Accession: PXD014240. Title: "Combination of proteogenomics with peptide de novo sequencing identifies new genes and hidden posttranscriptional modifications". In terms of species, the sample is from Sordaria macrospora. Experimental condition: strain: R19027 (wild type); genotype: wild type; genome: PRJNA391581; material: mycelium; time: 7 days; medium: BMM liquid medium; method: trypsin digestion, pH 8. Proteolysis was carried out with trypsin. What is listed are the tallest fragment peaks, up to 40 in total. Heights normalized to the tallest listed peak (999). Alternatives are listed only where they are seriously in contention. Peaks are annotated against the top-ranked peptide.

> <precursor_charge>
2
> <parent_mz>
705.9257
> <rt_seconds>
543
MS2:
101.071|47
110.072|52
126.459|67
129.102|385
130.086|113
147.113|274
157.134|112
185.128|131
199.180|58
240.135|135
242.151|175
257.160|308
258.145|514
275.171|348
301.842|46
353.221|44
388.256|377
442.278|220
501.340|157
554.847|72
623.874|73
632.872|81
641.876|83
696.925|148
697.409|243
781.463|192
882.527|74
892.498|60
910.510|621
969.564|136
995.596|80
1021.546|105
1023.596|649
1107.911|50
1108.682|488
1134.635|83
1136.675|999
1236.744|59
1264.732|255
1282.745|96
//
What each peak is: 1136.675 = b(10) | 1023.596 = b(9) | 910.510 = b(8) | 258.145 = y(2)-NH3 | 1108.682 = a(10) | 129.102 = y(1)-H2O | 388.256 = y(3) | 275.171 = y(2) | 257.160 = y(2)-H2O | 147.113 = y(1) | 1264.732 = b(11) | 697.409 = parent-NH3^2+ | 442.278 = b(4) | 781.463 = b(7) | 242.151 = int. LQ | 501.340 = y(4) | 696.925 = parent-H2O^2+ | 969.564 = y(8) | 185.128 = b(2) | 130.086 = y(1)-NH3 | 157.134 = a(2) | 632.872 = b(11)^2+ | 995.596 = a(9) | 892.498 = b(8)-H2O | 1236.744 = a(11) | 101.071 = imm Q
Peptide: IATRPNKEILQK, firm
Formula: C62H111N19O18
Error: +1.0 ppm
Intensity explained: 87%
Cleavages seen: 7 of 11
Protein's organism: Sordaria macrospora
Measured neutral mass: 1409.837 Da